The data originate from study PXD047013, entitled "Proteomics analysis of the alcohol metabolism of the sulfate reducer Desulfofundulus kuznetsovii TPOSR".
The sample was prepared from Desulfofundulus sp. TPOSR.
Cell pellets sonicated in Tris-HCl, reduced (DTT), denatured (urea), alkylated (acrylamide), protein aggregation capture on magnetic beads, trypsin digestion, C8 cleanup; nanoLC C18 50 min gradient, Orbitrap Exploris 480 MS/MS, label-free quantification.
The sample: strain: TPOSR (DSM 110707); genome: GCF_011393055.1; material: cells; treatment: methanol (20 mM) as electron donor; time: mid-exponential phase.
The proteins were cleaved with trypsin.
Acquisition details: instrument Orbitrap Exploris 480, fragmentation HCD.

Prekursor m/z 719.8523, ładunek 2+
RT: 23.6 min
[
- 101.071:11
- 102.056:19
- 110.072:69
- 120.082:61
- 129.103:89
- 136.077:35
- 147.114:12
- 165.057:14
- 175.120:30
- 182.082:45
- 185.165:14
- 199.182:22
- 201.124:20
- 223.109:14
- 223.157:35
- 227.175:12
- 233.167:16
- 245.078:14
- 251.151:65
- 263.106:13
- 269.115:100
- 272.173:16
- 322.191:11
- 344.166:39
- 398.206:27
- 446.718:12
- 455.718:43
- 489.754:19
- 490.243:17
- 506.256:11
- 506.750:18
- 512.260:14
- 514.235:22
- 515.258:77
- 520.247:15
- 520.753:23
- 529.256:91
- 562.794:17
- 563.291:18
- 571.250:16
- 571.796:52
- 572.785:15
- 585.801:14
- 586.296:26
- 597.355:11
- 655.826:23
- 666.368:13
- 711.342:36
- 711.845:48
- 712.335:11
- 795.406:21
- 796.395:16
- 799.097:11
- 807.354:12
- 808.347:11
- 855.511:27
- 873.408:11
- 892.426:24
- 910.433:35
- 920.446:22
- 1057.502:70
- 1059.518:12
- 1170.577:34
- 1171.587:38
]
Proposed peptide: HLAKSEEDFISY
Match probability: 0.99
Lower-ranked matches: none
Formula: C65H95N15O22
Calculated mass: 1437.6776 Da
Mass error: +8.6 ppm
Bond coverage: 8 of 11
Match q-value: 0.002
Protein match: Oxaloacetate decarboxylase, alpha subunit (SAMN02745219_01775, A0A1M6GL86)
Location: 415-426
Stretches of unproven order: H1-L2, K4-E6
Annotated peaks: 269.115 (y2), 529.256 (b9 2+), 1057.502 (b9), 110.072 (imm H), 251.151 (b2), 120.082 (imm F), 711.845 (precursor-NH3 2+ iso1), 182.082 (y1), 455.718 (b8 2+), 1171.587 (b10 iso1), 711.342 (precursor-NH3 2+), 136.077 (imm Y), 223.157 (a2), 910.433 (b8), 1170.577 (b10), 398.206 (b7 2+), 892.426 (b8-H2O), 795.406 (b7), 201.124 (internal IS), 102.056 (imm E), 520.247 (b9-H2O 2+), 585.801 (b10 2+), 245.078 (internal ED), 263.106 (internal DF), 666.368 (b6), 446.718 (b8-H2O 2+), 322.191 (b3)